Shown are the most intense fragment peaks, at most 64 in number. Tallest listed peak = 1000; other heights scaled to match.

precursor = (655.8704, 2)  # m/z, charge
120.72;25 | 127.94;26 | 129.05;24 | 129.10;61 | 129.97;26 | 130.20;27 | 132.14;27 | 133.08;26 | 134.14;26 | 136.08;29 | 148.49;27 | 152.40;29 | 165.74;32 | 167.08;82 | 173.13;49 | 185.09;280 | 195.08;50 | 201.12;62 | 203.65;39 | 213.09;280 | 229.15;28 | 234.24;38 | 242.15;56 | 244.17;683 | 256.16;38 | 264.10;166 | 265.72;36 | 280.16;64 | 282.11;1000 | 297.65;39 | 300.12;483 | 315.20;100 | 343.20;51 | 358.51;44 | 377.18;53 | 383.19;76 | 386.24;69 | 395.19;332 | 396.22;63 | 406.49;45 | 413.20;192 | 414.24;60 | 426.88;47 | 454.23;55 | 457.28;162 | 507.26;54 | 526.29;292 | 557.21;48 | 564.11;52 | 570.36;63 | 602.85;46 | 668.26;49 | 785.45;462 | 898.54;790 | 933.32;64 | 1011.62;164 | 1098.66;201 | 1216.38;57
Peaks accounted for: {"244.17": "y2", "315.20": "y3", "386.24": "y4", "457.28": "y5", "570.36": "y6", "785.45": "y8", "898.54": "y9", "1011.62": "y10", "1098.66": "y11", "213.09": "b2", "300.12": "b3", "413.20": "b4", "526.29": "b5", "129.10": "y1-18", "195.08": "b2-18", "282.11": "b3-18", "395.19": "b4-18", "185.09": "a2", "173.13": "int SL-28", "201.12": "int SL", "242.15": "int LQ", "256.16": "int LAA", "343.20": "int SLAA"}
Match: DPSLLQSLAAAPK - very strong, 99%
Theoretical neutral mass: 1309.7242 Da
Error: +1.6 ppm
Intensity explained: 78%
Protein: Type VI secretion system-associated protein (THSYN_32545, A0A2K8UJA2)
Residues: 151-163
Organism: Candidatus Thiodictyon
Measured neutral mass: 1309.726 Da

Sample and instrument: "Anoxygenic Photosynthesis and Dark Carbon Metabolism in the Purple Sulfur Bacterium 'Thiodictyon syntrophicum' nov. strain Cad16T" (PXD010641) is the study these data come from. This sample is of Candidatus Thiodictyon syntrophicum str. Cad16 origin. Sample conditions: strain: Cad16T; genome: GCA_002813775.1; material: cells from in situ dialysis bag culture; medium: autotrophic Pfennig's medium II; setting: Lake Cadagno chemocline, in situ. Digested with trypsin. The peptide ions were fragmented by HCD; the mass spectrometer was Q Exactive.